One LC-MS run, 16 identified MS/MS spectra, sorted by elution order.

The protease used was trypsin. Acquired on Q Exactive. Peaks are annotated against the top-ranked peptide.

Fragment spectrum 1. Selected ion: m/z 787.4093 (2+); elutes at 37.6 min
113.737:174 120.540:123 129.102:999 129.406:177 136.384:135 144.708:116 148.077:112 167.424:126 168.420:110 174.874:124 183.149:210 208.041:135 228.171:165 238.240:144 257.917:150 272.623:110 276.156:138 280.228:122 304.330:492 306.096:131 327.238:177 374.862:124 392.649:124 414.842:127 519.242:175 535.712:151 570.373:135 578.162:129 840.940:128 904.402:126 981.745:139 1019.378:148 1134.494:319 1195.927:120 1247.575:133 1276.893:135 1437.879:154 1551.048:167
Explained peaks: y1-H2O 129.10, b2 228.17, y2 276.16, b3 327.24, y5 519.24, y9 904.40, y11 1134.49, y12 1247.58
Potential peptides:
1. KVVITEVNGDAGDEK (prob. 0.90)
Order not fixed by the main ion series: K1-V2, T5-E6, V7-D10, A11-D13, E14-K15

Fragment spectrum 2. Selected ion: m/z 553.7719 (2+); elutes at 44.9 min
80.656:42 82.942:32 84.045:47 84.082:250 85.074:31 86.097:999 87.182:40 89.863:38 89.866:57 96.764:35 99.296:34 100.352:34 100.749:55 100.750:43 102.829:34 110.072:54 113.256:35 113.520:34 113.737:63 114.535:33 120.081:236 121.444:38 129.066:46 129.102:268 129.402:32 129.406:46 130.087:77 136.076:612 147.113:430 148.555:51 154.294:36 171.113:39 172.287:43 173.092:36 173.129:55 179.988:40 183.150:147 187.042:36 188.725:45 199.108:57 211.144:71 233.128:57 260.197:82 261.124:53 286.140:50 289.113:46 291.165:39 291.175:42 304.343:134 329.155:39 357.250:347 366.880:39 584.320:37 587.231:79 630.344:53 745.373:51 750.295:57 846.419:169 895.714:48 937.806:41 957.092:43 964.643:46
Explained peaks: immonium K-NH3 84.08, immonium L/I 86.10, y1-H2O 129.10, y1-NH3 130.09, immonium Y 136.08, y1 147.11, int. PT-CO 171.11, int. PL-CO 183.15, int. PT 199.11, int. PL 211.14, a2 233.13, y2 260.20, b2 261.12, y3 357.25, int. PTDSAD 587.23, y6 630.34, y7 745.37, b7 750.30, y8 846.42
Potential peptides:
1. YPTDSADPLK (prob. 0.99)
Order not fixed by the main ion series: Y1-P2, S5-D7

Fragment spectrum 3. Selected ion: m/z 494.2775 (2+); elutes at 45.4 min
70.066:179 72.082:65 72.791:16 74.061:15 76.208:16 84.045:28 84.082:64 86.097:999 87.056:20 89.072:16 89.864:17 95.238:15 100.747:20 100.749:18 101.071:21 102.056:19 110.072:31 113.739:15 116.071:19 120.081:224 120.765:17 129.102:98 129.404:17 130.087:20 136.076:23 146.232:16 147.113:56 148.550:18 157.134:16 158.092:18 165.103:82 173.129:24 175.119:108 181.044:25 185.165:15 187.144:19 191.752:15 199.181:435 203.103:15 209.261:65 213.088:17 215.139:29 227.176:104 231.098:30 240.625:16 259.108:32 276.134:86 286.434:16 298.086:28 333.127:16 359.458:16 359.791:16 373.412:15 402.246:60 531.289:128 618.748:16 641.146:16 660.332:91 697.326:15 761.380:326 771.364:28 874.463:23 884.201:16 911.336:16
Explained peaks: immonium T 74.06, immonium E-H2O 84.05, immonium L/I 86.10, immonium N 87.06, immonium E 102.06, y1-NH3 158.09, y1 175.12, int. LT-CO 187.14, a2 199.18, int. TE-CO 203.10, int. TE-H2O 213.09, int. LT 215.14, b2 227.18, int. TE 231.10, y3 402.25, y4 531.29, y5 660.33, y6 761.38, y7 874.46
Potential peptides:
1. LLTEEINR (prob. 0.99)
Order not fixed by the main ion series: I6-N7

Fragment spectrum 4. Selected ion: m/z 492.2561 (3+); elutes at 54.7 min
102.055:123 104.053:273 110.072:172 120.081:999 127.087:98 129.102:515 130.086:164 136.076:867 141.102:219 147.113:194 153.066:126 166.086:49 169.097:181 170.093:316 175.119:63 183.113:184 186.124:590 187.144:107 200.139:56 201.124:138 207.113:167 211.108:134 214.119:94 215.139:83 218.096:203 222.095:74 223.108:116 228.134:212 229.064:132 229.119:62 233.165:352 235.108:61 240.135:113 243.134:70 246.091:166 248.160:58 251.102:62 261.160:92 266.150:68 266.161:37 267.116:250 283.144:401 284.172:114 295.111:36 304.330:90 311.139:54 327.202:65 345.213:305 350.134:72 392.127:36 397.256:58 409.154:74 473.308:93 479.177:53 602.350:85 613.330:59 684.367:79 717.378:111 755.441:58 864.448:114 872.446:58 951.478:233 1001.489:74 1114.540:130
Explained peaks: immonium E 102.06, immonium H 110.07, immonium F 120.08, y1-H2O 129.10, y1-NH3 130.09, y1 147.11, a2 186.12, b2 214.12, y2-H2O 266.16, y2 284.17, y3 397.26, y5 613.33, y6 684.37, y8 872.45, y9 1001.49
Potential peptides:
1. NVFIESTATDLHK (prob. 0.99)
Order not fixed by the main ion series: N1-V2, F3-I4, S6-T7, T9-D10
Apparently also in the isolation window: INMYSFDEKPTK (3+), giving b2 228.13, y2 248.16, y3 345.21, y4 473.31, y5 602.35, y6 717.38, y7 864.45, y8 951.48, y9 1114.54

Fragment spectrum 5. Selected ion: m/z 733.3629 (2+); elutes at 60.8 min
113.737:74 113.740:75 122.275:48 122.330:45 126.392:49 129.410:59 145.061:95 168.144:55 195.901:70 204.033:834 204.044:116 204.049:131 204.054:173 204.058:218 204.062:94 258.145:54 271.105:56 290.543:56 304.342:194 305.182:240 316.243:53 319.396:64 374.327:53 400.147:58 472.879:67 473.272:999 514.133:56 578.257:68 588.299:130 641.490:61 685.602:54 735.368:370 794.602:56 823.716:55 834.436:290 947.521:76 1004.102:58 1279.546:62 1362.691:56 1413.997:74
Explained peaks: b2 145.06, b4-H2O 271.11, y3 305.18, b5-H2O 400.15, y5 473.27, y6 588.30, y7 735.37, y8 834.44, y9 947.52
Potential peptides:
1. GSGSETLVFDPATGK (prob. 0.99)
Order not fixed by the main ion series: G1-S2, G3-T6, P11-A12, T13-K15

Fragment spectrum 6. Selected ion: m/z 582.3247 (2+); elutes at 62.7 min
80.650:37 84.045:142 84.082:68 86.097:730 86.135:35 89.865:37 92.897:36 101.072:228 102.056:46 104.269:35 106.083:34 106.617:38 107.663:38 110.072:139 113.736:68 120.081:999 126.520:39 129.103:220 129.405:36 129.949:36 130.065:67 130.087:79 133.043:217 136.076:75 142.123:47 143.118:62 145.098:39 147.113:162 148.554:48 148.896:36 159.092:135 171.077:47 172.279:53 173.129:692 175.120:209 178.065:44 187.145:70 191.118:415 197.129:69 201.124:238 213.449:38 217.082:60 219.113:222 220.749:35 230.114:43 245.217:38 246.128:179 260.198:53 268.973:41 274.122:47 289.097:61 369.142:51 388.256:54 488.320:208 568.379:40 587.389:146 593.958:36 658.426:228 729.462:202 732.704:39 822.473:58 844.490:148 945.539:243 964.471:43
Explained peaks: immonium L/I 86.10, immonium F 120.08, int. VT-CO 173.13, y1 175.12, a2 191.12, int. VT 201.12, int. TD 217.08, b2 219.11, y4 488.32, y5 587.39, y6 658.43, y7 729.46, y8 844.49, y9 945.54
Potential peptides:
1. FATDAAVTVLR (prob. 0.99)
Order not fixed by the main ion series: F1-A2, T8-L10

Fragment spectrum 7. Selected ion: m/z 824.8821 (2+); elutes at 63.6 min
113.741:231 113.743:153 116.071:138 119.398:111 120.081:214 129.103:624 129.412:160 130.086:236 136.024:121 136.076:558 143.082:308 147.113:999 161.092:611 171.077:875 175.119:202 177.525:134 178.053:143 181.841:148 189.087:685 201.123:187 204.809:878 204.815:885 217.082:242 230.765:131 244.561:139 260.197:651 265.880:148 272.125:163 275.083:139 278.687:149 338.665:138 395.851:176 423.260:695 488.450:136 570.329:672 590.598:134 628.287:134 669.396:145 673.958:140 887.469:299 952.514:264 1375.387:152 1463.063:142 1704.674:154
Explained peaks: immonium F 120.08, y1-H2O 129.10, y1-NH3 130.09, immonium Y 136.08, y1 147.11, a2 161.09, b2-H2O 171.08, b2 189.09, int. TD 217.08, y2 260.20, b3-H2O 272.13, y3 423.26, y4 570.33, y5 669.40, y7 887.47, y8-CH4SO 952.51
Potential peptides:
1. TSTDNNEAM[Oxidation]VFYLK (prob. 0.99)
Order not fixed by the main ion series: T1-S2, T3-E7, A8-M9

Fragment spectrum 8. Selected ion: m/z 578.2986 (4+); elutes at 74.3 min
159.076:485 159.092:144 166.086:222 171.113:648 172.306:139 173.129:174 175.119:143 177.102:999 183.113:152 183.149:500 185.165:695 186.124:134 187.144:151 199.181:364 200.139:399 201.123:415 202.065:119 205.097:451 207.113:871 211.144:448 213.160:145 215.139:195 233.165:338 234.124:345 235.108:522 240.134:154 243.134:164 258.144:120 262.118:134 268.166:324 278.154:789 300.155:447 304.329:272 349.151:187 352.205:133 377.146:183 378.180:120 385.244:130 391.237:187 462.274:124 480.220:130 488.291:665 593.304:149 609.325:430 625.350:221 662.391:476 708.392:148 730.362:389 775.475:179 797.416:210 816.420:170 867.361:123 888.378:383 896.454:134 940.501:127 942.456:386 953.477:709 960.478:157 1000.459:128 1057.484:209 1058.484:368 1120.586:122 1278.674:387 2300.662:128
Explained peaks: a2 207.11, b2 235.11, y2 278.15, b3 349.15, int. NFD 377.15, y3 391.24, int. PTSGH 480.22, y4 488.29, int. PTSGHL 593.30, y11++ 609.33, y5 625.35, b8 867.36, b18++ 960.48, y10 1120.59
Potential peptides:
1. AYNFDAQGIIPTSGHLHPLMK (prob. 0.90)
Order not fixed by the main ion series: A1-Y2, F4-G8, T12-L16, M20-K21

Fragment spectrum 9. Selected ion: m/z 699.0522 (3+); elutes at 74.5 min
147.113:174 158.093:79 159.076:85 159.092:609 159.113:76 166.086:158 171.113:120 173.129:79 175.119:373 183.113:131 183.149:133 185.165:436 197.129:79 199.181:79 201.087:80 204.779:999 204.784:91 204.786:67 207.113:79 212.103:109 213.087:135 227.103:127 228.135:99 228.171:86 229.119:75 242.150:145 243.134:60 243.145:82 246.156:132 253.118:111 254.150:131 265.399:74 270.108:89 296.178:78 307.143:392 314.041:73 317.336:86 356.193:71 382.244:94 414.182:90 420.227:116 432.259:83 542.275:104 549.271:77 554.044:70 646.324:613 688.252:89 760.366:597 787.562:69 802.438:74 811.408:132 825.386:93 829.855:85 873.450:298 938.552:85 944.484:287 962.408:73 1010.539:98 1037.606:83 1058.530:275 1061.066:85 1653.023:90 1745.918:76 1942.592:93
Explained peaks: y1 147.11, a2 185.17, int. PGV 254.15, y2 307.14, int. GLNA 356.19, int. VKPG 382.24, int. PGVC[Carbamidomethyl] 414.18, y3 420.23, y4 549.27, y5 646.32, y6 760.37, y7 873.45, y8 944.48, y9 1058.53
Potential peptides:
1. LVKPGVC[Carbamidomethyl]LGLNAINPELC[Carbamidomethyl]K (prob. 0.99)
Order not fixed by the main ion series: L1-L10

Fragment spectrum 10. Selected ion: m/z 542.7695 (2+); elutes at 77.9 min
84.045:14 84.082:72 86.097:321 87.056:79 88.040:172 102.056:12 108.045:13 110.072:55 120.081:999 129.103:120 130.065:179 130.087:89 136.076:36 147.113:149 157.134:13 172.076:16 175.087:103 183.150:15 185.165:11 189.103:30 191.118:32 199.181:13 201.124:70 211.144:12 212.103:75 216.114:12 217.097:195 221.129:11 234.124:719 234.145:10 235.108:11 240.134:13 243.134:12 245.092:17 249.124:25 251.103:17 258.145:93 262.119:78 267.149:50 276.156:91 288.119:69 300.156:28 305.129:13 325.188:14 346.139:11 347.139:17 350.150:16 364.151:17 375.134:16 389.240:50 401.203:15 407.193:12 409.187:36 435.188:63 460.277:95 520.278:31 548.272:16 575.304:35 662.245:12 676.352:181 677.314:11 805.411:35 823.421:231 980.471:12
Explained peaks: immonium E-H2O 84.05, immonium K-NH3 84.08, immonium L/I 86.10, a1 87.06, immonium D 88.04, immonium E 102.06, immonium F 120.08, y1-H2O 129.10, y1-NH3 130.09, y1 147.11, int. FT-CO 221.13, a2 234.12, int. LE 243.13, b2-NH3 245.09, int. FT 249.12, y2-H2O 258.15, b2 262.12, y2 276.16, int. TDA 288.12, int. DAL 300.16, int. FTD-H2O 346.14, int. FTD 364.15, y3 389.24, int. TDAL 401.20, b3 409.19, int. FTDA 435.19, y4 460.28, y5 575.30, y6 676.35, y7-H2O 805.41, y7 823.42
Potential peptides:
1. NFFTDALEK (prob. 0.99)
Order not fixed by the main ion series: N1-F2

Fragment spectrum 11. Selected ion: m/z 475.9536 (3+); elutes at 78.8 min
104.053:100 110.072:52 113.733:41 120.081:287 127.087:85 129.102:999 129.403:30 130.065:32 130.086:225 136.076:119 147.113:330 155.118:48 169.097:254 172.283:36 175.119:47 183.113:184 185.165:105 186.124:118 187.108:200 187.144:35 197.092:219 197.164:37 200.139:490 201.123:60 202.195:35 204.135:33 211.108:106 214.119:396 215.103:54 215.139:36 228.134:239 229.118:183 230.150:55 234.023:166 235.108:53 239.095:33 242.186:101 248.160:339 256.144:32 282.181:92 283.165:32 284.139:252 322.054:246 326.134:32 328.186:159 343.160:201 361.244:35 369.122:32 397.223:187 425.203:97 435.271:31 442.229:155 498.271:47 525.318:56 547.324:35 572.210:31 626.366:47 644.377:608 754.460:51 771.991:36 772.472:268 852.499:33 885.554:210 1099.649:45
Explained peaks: y1-H2O 129.10, y1-NH3 130.09, y1 147.11, a2 186.12, b2-NH3 197.09, b2 214.12, y2-H2O 230.15, y2 248.16, int. LDV 328.19, int. NLD 343.16, y3 361.24, int. PWI 397.22, b4-NH3 425.20, b4 442.23, int. PWIT 498.27, int. IKPW 525.32, y4 547.32, y5-H2O 626.37, y5 644.38, y6-H2O 754.46, y6 772.47, y7 885.55, y9 1099.65
Potential peptides:
1. VNLDVIKPWITK (prob. 0.99)
Order not fixed by the main ion series: V1-N2

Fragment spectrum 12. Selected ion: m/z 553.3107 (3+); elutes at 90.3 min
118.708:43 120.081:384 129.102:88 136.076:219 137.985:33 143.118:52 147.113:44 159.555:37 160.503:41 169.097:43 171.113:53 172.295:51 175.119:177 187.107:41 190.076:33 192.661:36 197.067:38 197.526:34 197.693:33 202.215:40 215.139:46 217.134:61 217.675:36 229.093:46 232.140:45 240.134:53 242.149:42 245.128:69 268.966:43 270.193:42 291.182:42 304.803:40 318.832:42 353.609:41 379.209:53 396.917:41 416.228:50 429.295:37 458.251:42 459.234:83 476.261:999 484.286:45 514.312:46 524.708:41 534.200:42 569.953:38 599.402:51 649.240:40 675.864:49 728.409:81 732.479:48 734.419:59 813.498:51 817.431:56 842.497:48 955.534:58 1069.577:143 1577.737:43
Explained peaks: immonium F 120.08, y1 175.12, a2 187.11, int. PF-CO 217.13, int. NN 229.09, y2 232.14, int. PF 245.13, int. IR 270.19, y3 379.21, y4-H2O 458.25, y4-NH3 459.23, y4 476.26, b4 484.29, int. IRPF 514.31, b6 728.41, y7 817.43, b8 955.53, b9 1069.58
Potential peptides:
1. VDIRPFINNLPFGR (prob. 0.99)
Order not fixed by the main ion series: V1-R4, P5-F6

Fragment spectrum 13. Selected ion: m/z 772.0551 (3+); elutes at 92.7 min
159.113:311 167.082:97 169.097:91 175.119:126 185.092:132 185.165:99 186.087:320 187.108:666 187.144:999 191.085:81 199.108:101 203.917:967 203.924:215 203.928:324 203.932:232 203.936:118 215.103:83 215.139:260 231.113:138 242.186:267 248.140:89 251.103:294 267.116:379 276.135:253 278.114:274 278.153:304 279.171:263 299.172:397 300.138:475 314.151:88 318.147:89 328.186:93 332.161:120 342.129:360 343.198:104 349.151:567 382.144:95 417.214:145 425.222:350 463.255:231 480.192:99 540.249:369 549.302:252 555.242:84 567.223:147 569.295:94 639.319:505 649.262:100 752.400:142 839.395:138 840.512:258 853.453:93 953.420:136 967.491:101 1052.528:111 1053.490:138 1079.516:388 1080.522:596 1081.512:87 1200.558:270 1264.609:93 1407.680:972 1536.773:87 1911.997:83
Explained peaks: a2 159.11, b2-H2O 169.10, b2 187.11, y2 278.15, int. NAI 299.17, b3-H2O 300.14, b3 318.15, int. LVD 328.19, int. PED 342.13, int. YNA 349.15, int. SMY 382.14, y3 425.22, int. MYNA 480.19, y4 540.25, int. PEDVN 555.24, y5 639.32, b6-NH3 649.26, y6 752.40, y7 853.45, y8 967.49, y12 1407.68
Potential peptides:
1. VSMYNAIKPEDVNTLVDFMK (prob. 0.99)
Order not fixed by the main ion series: V1-S2, Y4-K8, P9-V12, M19-K20

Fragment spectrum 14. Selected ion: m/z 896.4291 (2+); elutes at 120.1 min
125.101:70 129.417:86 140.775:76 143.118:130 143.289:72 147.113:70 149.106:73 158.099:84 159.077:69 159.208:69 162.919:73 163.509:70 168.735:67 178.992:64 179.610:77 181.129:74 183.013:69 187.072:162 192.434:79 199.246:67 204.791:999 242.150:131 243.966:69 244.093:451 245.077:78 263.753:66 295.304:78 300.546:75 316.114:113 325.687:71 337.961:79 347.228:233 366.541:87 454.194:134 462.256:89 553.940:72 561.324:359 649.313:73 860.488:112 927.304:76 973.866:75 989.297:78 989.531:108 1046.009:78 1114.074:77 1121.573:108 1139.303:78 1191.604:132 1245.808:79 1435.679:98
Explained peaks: y1 147.11, a2 159.08, b2 187.07, b3 244.09, int. DEA 316.11, y3 347.23, b5-H2O 454.19, y4 462.26, y5 561.32, y7 860.49, y8 989.53, y10 1191.60, y12 1435.68
Potential peptides:
1. GEGLDEAMEWLVDSLK (prob. 0.99)
Order not fixed by the main ion series: G1-E2, D5-E6, A7-M8, W10-L11, S14-L15

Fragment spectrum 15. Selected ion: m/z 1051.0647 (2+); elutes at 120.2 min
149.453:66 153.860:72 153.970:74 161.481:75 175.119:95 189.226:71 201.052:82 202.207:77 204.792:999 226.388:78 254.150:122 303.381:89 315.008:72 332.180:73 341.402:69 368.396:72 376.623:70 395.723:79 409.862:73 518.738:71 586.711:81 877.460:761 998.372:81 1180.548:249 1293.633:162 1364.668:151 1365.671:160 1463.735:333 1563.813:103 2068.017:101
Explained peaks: y1 175.12, b3-H2O 254.15, y7 877.46, y10 1180.55, y11 1293.63, y12 1364.67, y12 isotope 1365.67, y13 1463.74
Potential peptides:
1. LTGPVAVVALMGDPMVVFER (prob. 0.90)
Order not fixed by the main ion series: L1-V7, M11-D13, P14-E19

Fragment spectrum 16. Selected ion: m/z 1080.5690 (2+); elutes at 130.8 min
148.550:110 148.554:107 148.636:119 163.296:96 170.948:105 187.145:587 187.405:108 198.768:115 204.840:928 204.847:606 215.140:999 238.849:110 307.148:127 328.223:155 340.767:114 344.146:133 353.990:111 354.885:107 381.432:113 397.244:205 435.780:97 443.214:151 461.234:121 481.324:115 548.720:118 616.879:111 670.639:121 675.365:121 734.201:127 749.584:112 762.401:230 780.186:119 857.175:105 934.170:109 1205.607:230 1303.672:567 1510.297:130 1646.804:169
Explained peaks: a2 187.15, b2 215.14, b3 328.22, int. DDL 344.15, b4-H2O 397.24, int. VDDL 443.21, y4 461.23, y6 675.37, y7 762.40, y12 1303.67, y15 1646.80
Potential peptides:
1. TLLSVDDLVEDVVSTLDAQK (prob. 0.90)
Order not fixed by the main ion series: T1-L2, S4-V5, D6-L8, V9-V13, T15-L16, D17-K20